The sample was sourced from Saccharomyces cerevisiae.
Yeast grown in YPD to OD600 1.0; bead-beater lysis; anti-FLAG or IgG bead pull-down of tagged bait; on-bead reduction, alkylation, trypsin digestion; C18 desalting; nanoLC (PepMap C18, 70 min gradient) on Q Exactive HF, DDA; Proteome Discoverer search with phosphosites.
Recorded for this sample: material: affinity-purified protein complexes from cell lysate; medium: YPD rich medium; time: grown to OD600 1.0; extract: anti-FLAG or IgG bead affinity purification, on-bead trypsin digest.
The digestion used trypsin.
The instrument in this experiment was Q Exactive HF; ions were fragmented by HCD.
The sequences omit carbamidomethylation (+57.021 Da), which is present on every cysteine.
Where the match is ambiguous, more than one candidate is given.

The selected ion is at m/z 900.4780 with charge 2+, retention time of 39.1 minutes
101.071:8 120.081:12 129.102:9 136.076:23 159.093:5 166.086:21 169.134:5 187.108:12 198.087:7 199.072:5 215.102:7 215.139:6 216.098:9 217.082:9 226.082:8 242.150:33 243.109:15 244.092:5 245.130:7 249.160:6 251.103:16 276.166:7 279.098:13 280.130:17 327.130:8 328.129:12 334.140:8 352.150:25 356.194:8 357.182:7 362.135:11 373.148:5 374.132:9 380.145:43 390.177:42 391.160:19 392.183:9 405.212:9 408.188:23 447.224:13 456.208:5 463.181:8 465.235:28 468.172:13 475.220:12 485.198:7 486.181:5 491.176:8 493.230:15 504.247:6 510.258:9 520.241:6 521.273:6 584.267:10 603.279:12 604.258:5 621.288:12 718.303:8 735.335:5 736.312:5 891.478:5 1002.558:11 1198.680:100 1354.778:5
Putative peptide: QSETGVPVGSVQLIETR
Posterior probability: 0.90
Runners-up: n/a
PTMs: none; Chemical formula: C76H130N22O28; Monoisotopic mass: 1798.9425 Da; Mass error: -0.6 ppm; Intensity explained: 24%; Specificity: one end was not made by the enzyme; Stretches of unproven order: Q1-S2, E3-T4, G5-V6, P7-V8, G9-I14, T16-R17
Annotated peaks:
101.071 8 a1
120.081 12 ?
129.102 9 ?
136.076 23 ?
159.093 5 ?
166.086 21 ?
169.134 5 ?
187.108 12 ?
198.087 7 b2-H2O
199.072 5 b2-NH3
215.102 7 ?
215.139 6 ?
216.098 9 b2
217.082 9 ?
226.082 8 ?
242.150 33 ?
243.109 15 ?
244.092 5 ?
245.130 7 ?
249.160 6 ?
251.103 16 ?
276.166 7 y2
279.098 13 ?
280.130 17 ?
327.130 8 b3-H2O
328.129 12 ?
334.140 8 ?
352.150 25 ?
356.194 8 ?
357.182 7 ?
362.135 11 ?
373.148 5 ?
374.132 9 ?
380.145 43 ?
390.177 42 ?
391.160 19 ?
392.183 9 ?
405.212 9 y3
408.188 23 ?
447.224 13 ?
456.208 5 ?
463.181 8 ?
465.235 28 ?
468.172 13 ?
475.220 12 ?
485.198 7 b5-H2O
486.181 5 b5-NH3
491.176 8 ?
493.230 15 ?
504.247 6 ?
510.258 9 ?
520.241 6 ?
521.273 6 ?
584.267 10 b6-H2O
603.279 12 ?
604.258 5 ?
621.288 12 ?
718.303 8 ?
735.335 5 ?
736.312 5 ?
891.478 5 precursor-H2O²⁺
1002.558 11 y9
1198.680 100 y11
1354.778 5 y13